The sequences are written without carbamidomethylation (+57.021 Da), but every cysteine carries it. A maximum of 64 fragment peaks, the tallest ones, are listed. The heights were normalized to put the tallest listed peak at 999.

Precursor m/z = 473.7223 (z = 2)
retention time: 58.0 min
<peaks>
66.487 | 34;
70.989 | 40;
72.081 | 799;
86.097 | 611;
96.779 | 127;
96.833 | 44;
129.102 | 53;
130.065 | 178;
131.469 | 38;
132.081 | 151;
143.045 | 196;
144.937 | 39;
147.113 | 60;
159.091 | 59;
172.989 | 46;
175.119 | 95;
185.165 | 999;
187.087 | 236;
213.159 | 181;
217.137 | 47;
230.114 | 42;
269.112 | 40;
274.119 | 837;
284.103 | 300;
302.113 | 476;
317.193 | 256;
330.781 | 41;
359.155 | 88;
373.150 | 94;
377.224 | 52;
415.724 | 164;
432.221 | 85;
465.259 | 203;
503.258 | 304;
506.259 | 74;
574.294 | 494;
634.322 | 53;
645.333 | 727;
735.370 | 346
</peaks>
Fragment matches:
* 159.091 = imm. W
* 175.119 = y1+
* 274.119 = a2+
* 284.103 = b2-H2O+
* 302.113 = b2+
* 317.193 = y3+
* 373.150 = b3+
* 432.221 = y4+
* 503.258 = y5+
* 574.294 = y6+
* 645.333 = y7+
Peptide candidates:
  DWAAADAAR (99%)
Modifications: none
Backbone bonds with an ion: 6 of 8
From protein: Cysteine--tRNA ligase (cysS, Q8XCT9)
Observed mass: 945.430 Da
Residues the ladder does not order: D1-W2

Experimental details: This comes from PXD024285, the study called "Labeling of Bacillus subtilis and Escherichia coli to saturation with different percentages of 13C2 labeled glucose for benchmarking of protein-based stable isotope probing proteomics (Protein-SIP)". The study's record names Escherichia coli and Bacillus subtilis subsp. subtilis 6051-HGW. Conditions of this sample: strain: K12; material: cells; medium: M9 minimal medium with glucose; treatment: glucose-2-13C labeling; dose: 0% 13C2 glucose (natural abundance). The proteins were cleaved with trypsin. For these measurements the instrument was Q Exactive Plus and fragmentation was done by HCD.